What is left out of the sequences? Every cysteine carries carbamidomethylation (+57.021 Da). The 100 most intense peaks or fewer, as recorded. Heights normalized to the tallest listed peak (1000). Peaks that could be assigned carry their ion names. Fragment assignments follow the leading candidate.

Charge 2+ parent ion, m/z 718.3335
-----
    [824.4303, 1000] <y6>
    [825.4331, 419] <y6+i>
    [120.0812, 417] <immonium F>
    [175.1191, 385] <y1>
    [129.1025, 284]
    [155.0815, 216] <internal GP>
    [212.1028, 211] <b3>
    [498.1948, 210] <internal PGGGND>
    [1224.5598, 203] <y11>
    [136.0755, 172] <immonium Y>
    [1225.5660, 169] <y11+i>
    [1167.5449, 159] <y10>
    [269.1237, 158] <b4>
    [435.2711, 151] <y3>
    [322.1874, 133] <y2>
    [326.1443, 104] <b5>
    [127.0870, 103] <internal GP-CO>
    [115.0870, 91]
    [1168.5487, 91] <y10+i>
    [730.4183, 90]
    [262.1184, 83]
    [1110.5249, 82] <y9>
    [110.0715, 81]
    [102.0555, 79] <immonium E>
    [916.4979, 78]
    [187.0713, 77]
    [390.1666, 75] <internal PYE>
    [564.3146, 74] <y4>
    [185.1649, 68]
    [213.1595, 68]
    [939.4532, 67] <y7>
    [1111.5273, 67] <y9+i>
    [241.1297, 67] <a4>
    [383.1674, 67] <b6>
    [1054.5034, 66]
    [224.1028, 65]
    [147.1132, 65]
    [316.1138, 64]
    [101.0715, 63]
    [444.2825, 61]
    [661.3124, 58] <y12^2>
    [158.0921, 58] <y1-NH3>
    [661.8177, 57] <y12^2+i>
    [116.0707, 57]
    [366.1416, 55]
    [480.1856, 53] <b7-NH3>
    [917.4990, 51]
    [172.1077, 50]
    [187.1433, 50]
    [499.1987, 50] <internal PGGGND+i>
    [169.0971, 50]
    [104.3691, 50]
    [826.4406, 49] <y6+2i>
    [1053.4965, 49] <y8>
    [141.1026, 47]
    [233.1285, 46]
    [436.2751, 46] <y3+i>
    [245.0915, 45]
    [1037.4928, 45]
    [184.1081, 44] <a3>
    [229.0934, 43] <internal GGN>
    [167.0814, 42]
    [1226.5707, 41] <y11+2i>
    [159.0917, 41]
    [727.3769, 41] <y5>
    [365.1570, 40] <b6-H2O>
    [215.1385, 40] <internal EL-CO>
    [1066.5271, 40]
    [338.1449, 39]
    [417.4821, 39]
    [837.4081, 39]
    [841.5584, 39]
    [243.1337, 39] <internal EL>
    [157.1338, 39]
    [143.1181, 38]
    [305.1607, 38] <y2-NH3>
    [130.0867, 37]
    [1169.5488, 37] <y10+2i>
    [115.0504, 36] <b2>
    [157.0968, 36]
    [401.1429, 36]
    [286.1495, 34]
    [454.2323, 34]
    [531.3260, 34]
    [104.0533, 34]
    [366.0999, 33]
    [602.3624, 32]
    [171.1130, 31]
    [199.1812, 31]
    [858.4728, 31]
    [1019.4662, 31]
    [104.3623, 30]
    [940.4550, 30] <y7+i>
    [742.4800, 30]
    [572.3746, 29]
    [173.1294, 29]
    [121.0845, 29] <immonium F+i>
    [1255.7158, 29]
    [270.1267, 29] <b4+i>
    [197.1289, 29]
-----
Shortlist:
  GGPGGGNDPYELFR	99%
Chemical formula: C63H90N18O21 | Calculated mass: 1434.6528 Da | Precursor mass error: -0.2 ppm | Matched intensity: 67% | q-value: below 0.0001 | Species: Bordetella bronchiseptica | Residues the ladder does not order: none
Probably co-isolated: FNEQWQASVGLR, charge 2, m/z 717.86; its peaks: b2 262.1184, y5 531.3260, y6 602.3624, y7 730.4183, y8 916.4979

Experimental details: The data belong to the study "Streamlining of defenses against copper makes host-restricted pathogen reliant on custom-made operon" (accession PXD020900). Taxon: Bordetella bronchiseptica. Digestion of the proteins employed trypsin. Instrument = Q Exactive.